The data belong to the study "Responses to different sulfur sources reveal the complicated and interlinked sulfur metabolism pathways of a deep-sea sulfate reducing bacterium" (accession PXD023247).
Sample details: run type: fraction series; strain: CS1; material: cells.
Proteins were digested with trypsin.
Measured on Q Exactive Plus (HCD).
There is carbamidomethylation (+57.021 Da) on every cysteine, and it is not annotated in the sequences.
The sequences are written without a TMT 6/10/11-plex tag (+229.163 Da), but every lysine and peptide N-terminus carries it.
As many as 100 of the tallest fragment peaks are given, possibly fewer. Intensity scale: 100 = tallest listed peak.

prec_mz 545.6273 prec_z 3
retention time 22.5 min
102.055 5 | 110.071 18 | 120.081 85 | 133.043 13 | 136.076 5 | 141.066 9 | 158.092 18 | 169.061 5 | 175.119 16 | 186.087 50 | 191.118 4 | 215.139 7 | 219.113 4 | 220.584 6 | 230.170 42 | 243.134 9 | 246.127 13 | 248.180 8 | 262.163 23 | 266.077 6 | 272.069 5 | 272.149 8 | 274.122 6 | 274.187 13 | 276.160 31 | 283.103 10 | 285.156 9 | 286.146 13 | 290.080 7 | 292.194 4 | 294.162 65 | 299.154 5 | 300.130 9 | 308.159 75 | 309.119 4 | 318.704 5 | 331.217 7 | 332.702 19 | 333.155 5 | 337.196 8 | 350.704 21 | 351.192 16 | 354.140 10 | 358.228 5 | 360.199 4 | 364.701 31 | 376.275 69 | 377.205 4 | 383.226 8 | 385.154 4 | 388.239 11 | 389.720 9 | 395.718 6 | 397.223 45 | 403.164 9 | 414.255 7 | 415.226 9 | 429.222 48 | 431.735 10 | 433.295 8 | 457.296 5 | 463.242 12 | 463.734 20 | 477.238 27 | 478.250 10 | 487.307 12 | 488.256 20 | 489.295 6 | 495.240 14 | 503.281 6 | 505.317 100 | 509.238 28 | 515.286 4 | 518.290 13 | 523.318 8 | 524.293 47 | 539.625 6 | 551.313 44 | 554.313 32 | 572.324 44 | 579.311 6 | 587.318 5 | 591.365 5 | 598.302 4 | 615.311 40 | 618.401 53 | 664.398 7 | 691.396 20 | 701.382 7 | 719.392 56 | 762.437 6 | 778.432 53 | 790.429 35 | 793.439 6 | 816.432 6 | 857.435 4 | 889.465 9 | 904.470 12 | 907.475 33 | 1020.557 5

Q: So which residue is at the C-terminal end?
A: Lysine, K.

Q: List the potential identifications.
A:
  M(+15.99)THLECLEK (prob. 99%)

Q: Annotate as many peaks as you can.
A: 102.055 is E immonium, 110.071 is H immonium, 133.043 is C(cam) immonium, 230.170 is intact tag, 299.154 is b3-H2O²⁺, 308.159 is b3²⁺, 364.701 is b4²⁺, 376.275 is y1, 377.205 is b1, 385.154 is int(LEC-H2O), 389.720 is y4²⁺, 403.164 is int(LEC), 414.255 is b2-CH4SO, 429.222 is b5²⁺, 478.250 is b2, 487.307 is y2-H2O, 505.317 is y2, 509.238 is b6²⁺, 524.293 is p-CH4SO³⁺, 539.625 is p-H2O³⁺, 551.313 is b3-CH4SO, 579.311 is y7²⁺, 587.318 is a3, 615.311 is b3, 618.401 is y3, 664.398 is b4-CH4SO, 778.432 is y4, 793.439 is b5-CH4SO, 857.435 is b5, 889.465 is y5-H2O, 907.475 is y5, 1020.557 is y6

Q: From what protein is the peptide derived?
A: Uncharacterized protein (DQK91_08250, A0A6P1ZKW6), residues 1 to 9.

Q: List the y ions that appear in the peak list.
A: y1, y2, y3, y4, y5, y6 and y7.

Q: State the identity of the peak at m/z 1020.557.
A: The annotation at m/z 1020.557 is y6, which stands for the last 6 residues (LECLEK), charge 1+.